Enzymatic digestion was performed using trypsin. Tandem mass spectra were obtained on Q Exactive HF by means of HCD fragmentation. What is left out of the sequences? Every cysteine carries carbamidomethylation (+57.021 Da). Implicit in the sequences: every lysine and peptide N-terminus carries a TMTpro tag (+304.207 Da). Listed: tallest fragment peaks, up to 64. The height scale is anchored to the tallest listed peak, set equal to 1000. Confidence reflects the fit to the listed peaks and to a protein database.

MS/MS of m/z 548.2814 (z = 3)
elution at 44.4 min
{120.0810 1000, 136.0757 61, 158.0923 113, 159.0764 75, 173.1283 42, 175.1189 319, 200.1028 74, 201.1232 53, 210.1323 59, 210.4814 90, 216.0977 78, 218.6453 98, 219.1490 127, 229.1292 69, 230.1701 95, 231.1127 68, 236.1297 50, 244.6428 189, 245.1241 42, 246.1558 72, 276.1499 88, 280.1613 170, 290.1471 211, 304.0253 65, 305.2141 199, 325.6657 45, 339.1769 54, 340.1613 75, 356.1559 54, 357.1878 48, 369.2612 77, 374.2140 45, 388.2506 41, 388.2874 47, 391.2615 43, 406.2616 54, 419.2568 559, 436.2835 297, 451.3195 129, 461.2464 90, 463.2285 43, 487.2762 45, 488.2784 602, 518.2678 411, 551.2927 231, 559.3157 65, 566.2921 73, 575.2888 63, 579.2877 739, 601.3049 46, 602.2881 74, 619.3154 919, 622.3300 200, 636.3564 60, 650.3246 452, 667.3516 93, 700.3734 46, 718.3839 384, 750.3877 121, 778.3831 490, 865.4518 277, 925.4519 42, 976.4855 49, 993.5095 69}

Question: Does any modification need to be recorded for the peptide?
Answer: No.

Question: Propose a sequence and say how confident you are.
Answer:
1) NCAQFVTGSQAR (secure)

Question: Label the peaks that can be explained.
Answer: immonium F = 120.0810, y6 = 619.3154, b2 = 579.2877, b1 = 419.2568, b4 = 778.3831, b3 = 650.3246, y5 = 518.2678, y7 = 718.3839, y1 = 175.1189, y8 = 865.4518, a2 = 551.2927, a3 = 622.3300, intact tag = 305.2141, a4 = 750.3877, y1-NH3 = 158.0923, y4 = 461.2464, internal SQ = 216.0977, internal TG = 159.0764, internal AQ = 200.1028, y6-NH3 = 602.2881, y2 = 246.1558, y9 = 993.5095, y2-NH3 = 229.1292, internal VT = 201.1232, y9-NH3 = 976.4855, y3-NH3 = 357.1878, y7-H2O = 700.3734, y6-H2O = 601.3049, y3 = 374.2140, a1 = 391.2615, internal VT-CO = 173.1283, b5 = 925.4519

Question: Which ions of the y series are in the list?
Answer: y1, y2, y3, y4, y5, y6, y7, y8 and y9.

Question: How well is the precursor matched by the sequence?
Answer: The calculated value is m/z 548.2812, and the resulting error is +0.4 ppm.